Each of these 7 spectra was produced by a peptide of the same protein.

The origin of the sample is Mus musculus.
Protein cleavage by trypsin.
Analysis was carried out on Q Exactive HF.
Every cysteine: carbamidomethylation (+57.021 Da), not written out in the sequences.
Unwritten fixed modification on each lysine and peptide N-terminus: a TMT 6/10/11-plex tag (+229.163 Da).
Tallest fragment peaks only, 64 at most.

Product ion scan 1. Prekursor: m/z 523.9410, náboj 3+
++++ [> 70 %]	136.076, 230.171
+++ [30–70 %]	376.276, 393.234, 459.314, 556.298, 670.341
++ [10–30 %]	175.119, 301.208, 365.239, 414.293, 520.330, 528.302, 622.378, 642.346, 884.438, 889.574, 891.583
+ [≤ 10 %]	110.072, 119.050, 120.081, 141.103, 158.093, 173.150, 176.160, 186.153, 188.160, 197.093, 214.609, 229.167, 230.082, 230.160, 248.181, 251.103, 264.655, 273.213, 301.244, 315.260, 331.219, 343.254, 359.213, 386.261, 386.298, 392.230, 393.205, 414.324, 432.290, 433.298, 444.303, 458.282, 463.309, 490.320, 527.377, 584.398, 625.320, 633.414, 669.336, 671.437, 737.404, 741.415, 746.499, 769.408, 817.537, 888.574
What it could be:
* YYNVDYM[Oxidation]K	near certain, 99%
Labelled peaks: 376.276: y1+, 393.234: b1+, 556.298: b2+, 670.341: b3+, 769.408: b4+, 884.438: b5+, 459.314: y2-CH4SO+, 622.378: y3-CH4SO+, 737.404: y4-CH4SO+, 365.239: a1+, 528.302: a2+, 642.346: a3+, 741.415: a4+, 136.076: immonium Y, 230.171: cleaved tag

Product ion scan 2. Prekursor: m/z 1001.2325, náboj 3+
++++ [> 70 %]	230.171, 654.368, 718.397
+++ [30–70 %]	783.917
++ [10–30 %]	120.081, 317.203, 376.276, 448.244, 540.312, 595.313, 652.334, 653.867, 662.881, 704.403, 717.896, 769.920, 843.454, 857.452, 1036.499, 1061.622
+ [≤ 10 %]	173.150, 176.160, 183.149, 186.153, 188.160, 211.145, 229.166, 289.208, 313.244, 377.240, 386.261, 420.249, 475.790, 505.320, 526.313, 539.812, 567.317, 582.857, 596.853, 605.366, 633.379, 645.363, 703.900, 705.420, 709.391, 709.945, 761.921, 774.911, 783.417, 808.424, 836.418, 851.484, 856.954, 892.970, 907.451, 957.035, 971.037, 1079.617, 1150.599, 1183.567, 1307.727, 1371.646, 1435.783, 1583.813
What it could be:
* SMFGPSAEFTSVLKPIFAQEK	near certain, 99%
Labelled peaks: 376.276: y1+, 505.320: y2+, 633.379: y3+, 851.484: y5+, 1061.622: y7+, 709.945: y8++, 317.203: b1+, 448.244: b2+, 595.313: b3+, 652.334: b4+, 836.418: b6+, 907.451: b7+, 1036.499: b8+, 1183.567: b9+, 1371.646: b11+, 1583.813: b13+, 971.037: b14++, 289.208: a1+, 420.249: a2+, 567.317: a3+, 808.424: a6+, 120.081: immonium F, 230.171: cleaved tag

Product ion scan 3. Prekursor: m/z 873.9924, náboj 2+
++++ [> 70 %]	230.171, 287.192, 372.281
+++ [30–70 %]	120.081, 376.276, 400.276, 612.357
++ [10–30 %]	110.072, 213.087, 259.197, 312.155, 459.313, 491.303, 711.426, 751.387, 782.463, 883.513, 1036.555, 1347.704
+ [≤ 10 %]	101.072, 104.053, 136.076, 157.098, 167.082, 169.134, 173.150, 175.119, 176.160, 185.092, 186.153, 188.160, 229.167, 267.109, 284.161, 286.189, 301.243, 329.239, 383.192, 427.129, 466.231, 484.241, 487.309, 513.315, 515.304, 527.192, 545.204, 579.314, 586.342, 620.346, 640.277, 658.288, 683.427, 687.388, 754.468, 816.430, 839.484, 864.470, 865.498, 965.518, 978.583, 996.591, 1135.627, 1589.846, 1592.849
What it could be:
* GLPDVATIMEDK	near certain, 99%
Labelled peaks: 376.276: y1+, 491.303: y2+, 620.346: y3+, 751.387: y4+, 864.470: y5+, 965.518: y6+, 1036.555: y7+, 1135.627: y8+, 1347.704: y10+, 287.192: b1+, 400.276: b2+, 612.357: b4+, 711.426: b5+, 782.463: b6+, 883.513: b7+, 996.591: b8+, 865.498: b7-H2O+, 978.583: b8-H2O+, 259.197: a1+, 372.281: a2+, 683.427: a5+, 754.468: a6+, 185.092: internal PD-CO, 213.087: internal PD, 312.155: internal PDV, 383.192: internal PDVA, 484.241: internal PDVAT, 104.053: immonium M, 230.171: cleaved tag

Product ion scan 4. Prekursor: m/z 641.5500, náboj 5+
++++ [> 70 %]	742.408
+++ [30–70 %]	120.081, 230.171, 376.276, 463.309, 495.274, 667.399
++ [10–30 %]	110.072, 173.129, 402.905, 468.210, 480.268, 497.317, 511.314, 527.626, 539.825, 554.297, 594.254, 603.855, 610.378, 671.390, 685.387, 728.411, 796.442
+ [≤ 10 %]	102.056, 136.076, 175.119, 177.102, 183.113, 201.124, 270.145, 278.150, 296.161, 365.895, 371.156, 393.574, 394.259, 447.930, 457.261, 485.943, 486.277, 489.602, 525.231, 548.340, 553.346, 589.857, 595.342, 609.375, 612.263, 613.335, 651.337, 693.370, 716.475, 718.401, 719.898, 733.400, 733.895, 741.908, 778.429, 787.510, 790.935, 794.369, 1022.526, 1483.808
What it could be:
* KEAPHGQYNPPTGDGSLSIEGFSK	near certain, 99%
Labelled peaks: 376.276: y1+, 463.309: y2+, 610.378: y3+, 667.399: y4+, 796.442: y5+, 716.475: b2+, 787.510: b3+, 394.259: b3++, 511.314: b5++, 539.825: b6++, 603.855: b7++, 402.905: b7+++, 685.387: b8++, 457.261: b8+++, 1483.808: b9+, 742.408: b9++, 495.274: b9+++, 790.935: b10++, 527.626: b10+++, 778.429: y5-H2O+, 595.342: b7-NH3++, 733.400: b9-H2O++, 733.895: b9-NH3++, 173.129: internal SL-CO, 183.113: internal SL-H2O, 201.124: internal SL, 278.150: internal PPT-H2O, 296.161: internal PPT, 371.156: internal PTGD, 468.210: internal PPTGD, 525.231: internal PPTGDG, 102.056: immonium E, 110.072: immonium H, 120.081: immonium F, 136.076: immonium Y, 230.171: cleaved tag

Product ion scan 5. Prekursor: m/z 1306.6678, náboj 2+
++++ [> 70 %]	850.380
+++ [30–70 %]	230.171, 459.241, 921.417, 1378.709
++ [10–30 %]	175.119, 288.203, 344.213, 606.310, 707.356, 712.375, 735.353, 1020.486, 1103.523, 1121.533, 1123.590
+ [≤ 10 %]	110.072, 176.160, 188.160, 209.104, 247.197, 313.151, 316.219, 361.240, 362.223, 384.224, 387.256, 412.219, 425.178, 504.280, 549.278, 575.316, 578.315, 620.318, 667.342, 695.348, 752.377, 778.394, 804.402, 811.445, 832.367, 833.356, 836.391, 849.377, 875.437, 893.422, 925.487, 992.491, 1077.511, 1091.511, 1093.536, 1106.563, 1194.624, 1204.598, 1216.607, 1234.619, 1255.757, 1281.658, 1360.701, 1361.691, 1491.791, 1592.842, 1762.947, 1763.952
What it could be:
* NDFEDAVTIPSAPTNVHASEIR	near certain, 99%
Labelled peaks: 175.119: y1+, 288.203: y2+, 504.280: y4+, 575.316: y5+, 712.375: y6+, 811.445: y7+, 925.487: y8+, 1123.590: y10+, 1194.624: y11+, 1281.658: y12+, 1378.709: y13+, 1491.791: y14+, 1592.842: y15+, 1762.947: y17+, 344.213: b1+, 459.241: b2+, 606.310: b3+, 735.353: b4+, 850.380: b5+, 921.417: b6+, 1020.486: b7+, 1121.533: b8+, 1234.619: b9+, 695.348: y6-NH3+, 1106.563: y10-NH3+, 1360.701: y13-H2O+, 1361.691: y13-NH3+, 832.367: b5-H2O+, 833.356: b5-NH3+, 1103.523: b8-H2O+, 1216.607: b9-H2O+, 316.219: a1+, 578.315: a3+, 707.356: a4+, 893.422: a6+, 992.491: a7+, 1093.536: a8+, 209.104: internal HA, 313.151: internal PTN, 412.219: internal PTNV, 425.178: internal HASE, 549.278: internal PTNVH, 620.318: internal PTNVHA, 110.072: immonium H, 230.171: cleaved tag, 1763.952: y17+ iso1

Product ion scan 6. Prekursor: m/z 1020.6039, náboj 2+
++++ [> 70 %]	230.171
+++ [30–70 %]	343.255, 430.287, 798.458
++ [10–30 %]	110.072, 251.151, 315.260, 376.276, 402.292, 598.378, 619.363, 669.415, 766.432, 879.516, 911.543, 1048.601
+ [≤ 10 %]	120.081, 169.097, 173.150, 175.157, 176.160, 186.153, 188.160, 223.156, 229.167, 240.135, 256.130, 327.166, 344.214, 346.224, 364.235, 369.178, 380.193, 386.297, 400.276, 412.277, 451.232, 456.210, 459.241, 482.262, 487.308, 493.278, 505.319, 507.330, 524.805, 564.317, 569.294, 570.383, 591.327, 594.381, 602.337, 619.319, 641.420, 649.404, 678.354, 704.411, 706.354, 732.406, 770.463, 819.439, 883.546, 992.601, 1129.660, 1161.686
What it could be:
* LSPAAELHLIFNEK	near certain, 99%
Labelled peaks: 376.276: y1+, 505.319: y2+, 619.363: y3+, 766.432: y4+, 879.516: y5+, 992.601: y6+, 1129.660: y7+, 343.255: b1+, 430.287: b2+, 598.378: b4+, 669.415: b5+, 798.458: b6+, 911.543: b7+, 1048.601: b8+, 524.805: b8++, 1161.686: b9+, 487.308: y2-H2O+, 602.337: y3-NH3+, 412.277: b2-H2O+, 315.260: a1+, 402.292: a2+, 570.383: a4+, 641.420: a5+, 770.463: a6+, 883.546: a7+, 169.097: internal PA, 223.156: internal LH-CO, 240.135: internal PAA, 251.151: internal LH, 256.130: internal SPA, 327.166: internal SPAA, 364.235: internal LHL, 369.178: internal PAAE, 380.193: internal ELH, 451.232: internal AELH, 482.262: internal PAAEL, 493.278: internal ELHL, 619.319: internal PAAELH, 110.072: immonium H, 120.081: immonium F, 230.171: cleaved tag

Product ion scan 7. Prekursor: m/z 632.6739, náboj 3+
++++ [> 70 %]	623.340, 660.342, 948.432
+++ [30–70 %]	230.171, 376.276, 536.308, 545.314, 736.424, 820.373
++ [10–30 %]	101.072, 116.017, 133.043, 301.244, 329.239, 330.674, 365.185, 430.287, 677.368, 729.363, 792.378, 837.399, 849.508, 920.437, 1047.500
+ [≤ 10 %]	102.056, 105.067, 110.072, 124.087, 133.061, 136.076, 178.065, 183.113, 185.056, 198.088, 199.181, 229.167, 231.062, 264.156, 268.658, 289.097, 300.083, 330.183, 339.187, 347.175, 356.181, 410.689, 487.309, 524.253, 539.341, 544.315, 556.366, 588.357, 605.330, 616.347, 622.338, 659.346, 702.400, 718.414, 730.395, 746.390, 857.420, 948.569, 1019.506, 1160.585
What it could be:
* VTDDCQVLLSCK	near certain, 99%
Labelled peaks: 376.276: y1+, 536.308: y2+, 268.658: y2++, 623.340: y3+, 736.424: y4+, 849.508: y5+, 948.569: y6+, 329.239: b1+, 430.287: b2+, 545.314: b3+, 660.342: b4+, 820.373: b5+, 948.432: b6+, 1047.500: b7+, 1160.585: b8+, 605.330: y3-H2O+, 718.414: y4-H2O+, 301.244: a1+, 792.378: a5+, 920.437: a6+, 1019.506: a7+, 231.062: internal DD, 289.097: internal CQ, 101.072: immonium Q, 133.043: immonium C(cam), 230.171: cleaved tag

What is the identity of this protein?
Myomesin-3 (Myom3, A2ABU4).

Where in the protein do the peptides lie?
SMFGPSAEFTSVLKPIFAQEK (265-285), NDFEDAVTIPSAPTNVHASEIR (493-514), LSPAAELHLIFNEK (1033-1046), VTDDCQVLLSCK (1132-1143), KEAPHGQYNPPTGDGSLSIEGFSK (1160-1183), YYNVDYMK (1246-1253), GLPDVATIMEDK (1341-1352).

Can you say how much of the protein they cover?
113 of the 1439 residues, or 8%.